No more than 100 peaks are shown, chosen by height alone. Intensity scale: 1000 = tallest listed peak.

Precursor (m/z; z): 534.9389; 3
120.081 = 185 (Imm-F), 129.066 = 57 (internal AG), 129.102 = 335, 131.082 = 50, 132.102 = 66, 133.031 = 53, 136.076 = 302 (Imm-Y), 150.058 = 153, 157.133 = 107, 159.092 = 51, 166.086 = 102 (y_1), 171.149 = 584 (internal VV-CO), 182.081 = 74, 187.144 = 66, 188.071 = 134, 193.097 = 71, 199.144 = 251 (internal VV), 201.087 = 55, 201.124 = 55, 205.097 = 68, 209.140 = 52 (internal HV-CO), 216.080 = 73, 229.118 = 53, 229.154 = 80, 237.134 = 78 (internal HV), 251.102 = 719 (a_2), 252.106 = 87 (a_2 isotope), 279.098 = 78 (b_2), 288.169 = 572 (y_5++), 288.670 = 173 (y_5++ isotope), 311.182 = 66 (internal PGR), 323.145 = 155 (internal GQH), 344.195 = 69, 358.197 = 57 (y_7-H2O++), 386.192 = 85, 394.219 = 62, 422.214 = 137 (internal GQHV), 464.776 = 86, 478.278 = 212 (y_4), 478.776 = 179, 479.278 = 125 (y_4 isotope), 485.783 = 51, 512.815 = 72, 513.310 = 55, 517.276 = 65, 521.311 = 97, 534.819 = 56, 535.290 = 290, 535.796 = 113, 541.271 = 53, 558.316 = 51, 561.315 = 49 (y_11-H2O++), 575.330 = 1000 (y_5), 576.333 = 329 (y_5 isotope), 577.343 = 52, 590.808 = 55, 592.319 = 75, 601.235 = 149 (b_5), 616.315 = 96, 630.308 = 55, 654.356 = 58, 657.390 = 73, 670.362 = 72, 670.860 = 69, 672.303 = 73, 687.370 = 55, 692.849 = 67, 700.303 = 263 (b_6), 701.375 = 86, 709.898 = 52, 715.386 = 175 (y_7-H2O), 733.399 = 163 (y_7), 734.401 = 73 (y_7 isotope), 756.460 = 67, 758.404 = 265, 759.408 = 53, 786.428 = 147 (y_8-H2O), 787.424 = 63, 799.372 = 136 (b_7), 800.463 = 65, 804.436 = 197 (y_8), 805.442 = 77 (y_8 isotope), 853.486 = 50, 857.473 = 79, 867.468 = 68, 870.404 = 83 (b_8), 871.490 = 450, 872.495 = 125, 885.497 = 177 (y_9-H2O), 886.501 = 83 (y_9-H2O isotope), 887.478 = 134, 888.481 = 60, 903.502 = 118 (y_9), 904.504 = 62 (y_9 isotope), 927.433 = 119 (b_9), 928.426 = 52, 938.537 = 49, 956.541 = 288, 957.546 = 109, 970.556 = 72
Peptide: DYGQHVVAGTPGRVF
Assignment confidence: 0.99
Modifications: none | Molecular formula: C72H107N21O21 | Monoisotopic mass: 1601.7950 Da | Precursor mass error: -0.1 ppm | Cleavages seen: 9 of 14 | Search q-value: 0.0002 | Measured neutral mass: 1601.795 Da

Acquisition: Sampled organism(s): Homo sapiens. The study asks whether arginines in the RG-rich regions of the human RNA-binding protein PRRC2B are methylated. HA-tagged PRRC2B was immunoprecipitated from transfected HEK 293T cells, digested with chymotrypsin and analysed by LC-MS/MS to map methylated arginines. Recorded for this sample: strain: HEK 293T; extract: chymotrypsin digest. The digest was prepared with chymotrypsin. MS instrument: Q Exactive | fragmentation: HCD.